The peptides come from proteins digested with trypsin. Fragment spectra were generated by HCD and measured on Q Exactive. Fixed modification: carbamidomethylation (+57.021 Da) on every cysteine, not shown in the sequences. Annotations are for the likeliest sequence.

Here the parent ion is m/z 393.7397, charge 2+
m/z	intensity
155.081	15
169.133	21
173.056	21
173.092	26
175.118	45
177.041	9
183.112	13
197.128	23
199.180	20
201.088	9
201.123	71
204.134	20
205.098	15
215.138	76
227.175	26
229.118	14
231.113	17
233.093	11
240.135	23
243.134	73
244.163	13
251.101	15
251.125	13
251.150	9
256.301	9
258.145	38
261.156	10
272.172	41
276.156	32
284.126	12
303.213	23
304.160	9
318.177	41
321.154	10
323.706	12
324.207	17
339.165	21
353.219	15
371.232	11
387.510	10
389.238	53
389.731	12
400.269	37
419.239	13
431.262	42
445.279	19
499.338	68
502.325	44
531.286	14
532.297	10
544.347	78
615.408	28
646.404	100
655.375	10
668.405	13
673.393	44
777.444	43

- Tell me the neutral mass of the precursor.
  A neutral mass of 785.465 Da follows from (m/z − 1.00728) × 2.

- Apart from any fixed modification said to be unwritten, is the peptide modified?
  No, none to report.

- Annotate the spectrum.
  261.156 y2; 318.177 y3; 431.262 y4; 544.347 y5; 673.393 y6; 243.134 b2; 655.375 y6-H2O; 215.138 a2

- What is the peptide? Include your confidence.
  1. LELLGNK: 0.98